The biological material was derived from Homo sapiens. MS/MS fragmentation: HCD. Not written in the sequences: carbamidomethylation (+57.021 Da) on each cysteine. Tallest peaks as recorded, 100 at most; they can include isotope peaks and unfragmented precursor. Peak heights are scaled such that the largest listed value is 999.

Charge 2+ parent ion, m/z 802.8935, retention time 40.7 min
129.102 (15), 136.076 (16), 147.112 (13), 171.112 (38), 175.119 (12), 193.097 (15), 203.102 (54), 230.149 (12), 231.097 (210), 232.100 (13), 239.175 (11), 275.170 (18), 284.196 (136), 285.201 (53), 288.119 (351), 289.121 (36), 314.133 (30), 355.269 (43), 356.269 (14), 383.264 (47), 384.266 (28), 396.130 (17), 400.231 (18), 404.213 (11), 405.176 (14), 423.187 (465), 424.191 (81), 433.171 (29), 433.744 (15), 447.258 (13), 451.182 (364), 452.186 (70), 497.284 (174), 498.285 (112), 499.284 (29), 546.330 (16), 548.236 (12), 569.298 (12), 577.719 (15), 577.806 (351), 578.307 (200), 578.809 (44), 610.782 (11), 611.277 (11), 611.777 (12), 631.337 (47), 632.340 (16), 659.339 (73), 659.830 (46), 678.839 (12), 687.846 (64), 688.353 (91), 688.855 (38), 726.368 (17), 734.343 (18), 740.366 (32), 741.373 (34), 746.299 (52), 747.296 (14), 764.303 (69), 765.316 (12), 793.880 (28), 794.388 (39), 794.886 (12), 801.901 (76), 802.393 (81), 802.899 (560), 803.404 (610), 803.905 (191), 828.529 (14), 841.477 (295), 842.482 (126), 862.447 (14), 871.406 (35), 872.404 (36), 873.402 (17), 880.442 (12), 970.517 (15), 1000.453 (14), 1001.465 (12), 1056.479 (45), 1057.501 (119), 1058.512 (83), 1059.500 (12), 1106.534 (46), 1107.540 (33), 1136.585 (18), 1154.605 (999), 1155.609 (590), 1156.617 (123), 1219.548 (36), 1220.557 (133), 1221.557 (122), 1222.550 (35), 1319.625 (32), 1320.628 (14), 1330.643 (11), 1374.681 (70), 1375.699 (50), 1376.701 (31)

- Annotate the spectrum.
  147.112: y1
275.170: y2
404.213: y3
631.337: y6
841.477: y8
970.517: y9
1154.605: y11
577.806: y11++
659.339: y12++
1374.681: y13
687.846: y13++
231.097: b2
288.119: b3
451.182: b4
548.236: b5
764.303: b7
129.102: y1-H2O
499.284: y4-H2O
1136.585: y11-H2O
569.298: y11-NH3++
678.839: y13-H2O++
433.171: b4-H2O
746.299: b7-H2O
203.102: a2
423.187: a4
793.880: prec-H2O++
794.388: prec-NH3++
802.899: prec++
171.112: internal-LG
314.133: internal-PSE
405.176: internal-GYPS
136.076: immonium Y
232.100: b2 isotope
289.121: b3 isotope
424.191: a4 isotope
452.186: b4 isotope
578.307: y11++ isotope
578.809: y11++ 2nd isotope
632.340: y6 isotope
688.353: y13++ isotope
688.855: y13++ 2nd isotope
747.296: b7-H2O isotope
794.886: prec-NH3++ isotope
803.404: prec++ isotope
803.905: prec++ 2nd isotope
842.482: y8 isotope
1155.609: y11 isotope
1156.617: y11 2nd isotope

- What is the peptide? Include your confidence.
  TEGYPSEPLGGLEQK (almost certain)

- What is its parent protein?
  Protein FAM234B (FAM234B, A2RU67), residues 79 to 93.

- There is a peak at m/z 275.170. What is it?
  The annotation at m/z 275.170 is y2, which stands for the last 2 residues (QK), charge 1+.

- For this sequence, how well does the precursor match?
  m/z calculated: 802.8938. Resulting error: -0.3 ppm.